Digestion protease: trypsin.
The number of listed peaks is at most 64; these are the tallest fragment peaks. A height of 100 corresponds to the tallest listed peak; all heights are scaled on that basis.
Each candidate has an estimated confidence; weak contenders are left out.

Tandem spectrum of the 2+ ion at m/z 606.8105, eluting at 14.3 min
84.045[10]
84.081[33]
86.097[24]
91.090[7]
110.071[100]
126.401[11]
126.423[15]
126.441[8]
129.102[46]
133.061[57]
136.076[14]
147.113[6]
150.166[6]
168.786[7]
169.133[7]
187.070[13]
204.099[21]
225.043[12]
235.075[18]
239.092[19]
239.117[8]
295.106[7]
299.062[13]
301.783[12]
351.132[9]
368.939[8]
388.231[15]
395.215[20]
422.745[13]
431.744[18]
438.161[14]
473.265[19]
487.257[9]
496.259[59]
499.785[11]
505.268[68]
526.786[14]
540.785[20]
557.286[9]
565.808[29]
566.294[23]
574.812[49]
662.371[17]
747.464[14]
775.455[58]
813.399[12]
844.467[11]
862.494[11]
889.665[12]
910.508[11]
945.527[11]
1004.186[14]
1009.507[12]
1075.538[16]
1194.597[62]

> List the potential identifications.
{"HTRPGLLSM[+15.9949]AN": "99%"}

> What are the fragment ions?
133.061 is y1, 204.099 is y2, 351.132 is y3, 438.161 is y4, 1075.538 is y10, 239.117 is b2, 395.215 is b3, 662.371 is b6, 775.455 is b7, 388.231 is b7 2+, 862.494 is b8, 431.744 is b8 2+, 1009.507 is b9, 505.268 is b9 2+, 540.785 is b10 2+, 187.070 is y2-NH3, 910.508 is y9-CH4SO, 844.467 is b8-H2O, 422.745 is b8-H2O 2+, 945.527 is b9-CH4SO, 496.259 is b9-H2O 2+, 747.464 is a7, 574.812 is parent-CH4SO 2+, 235.075 is int SM[+15.9949], 86.097 is immonium L/I, 110.071 is immonium H

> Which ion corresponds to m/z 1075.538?
The peak at m/z 1075.538 is the ion y10, which here means the last 10 residues (TRPGLLSMAN), charge 1+.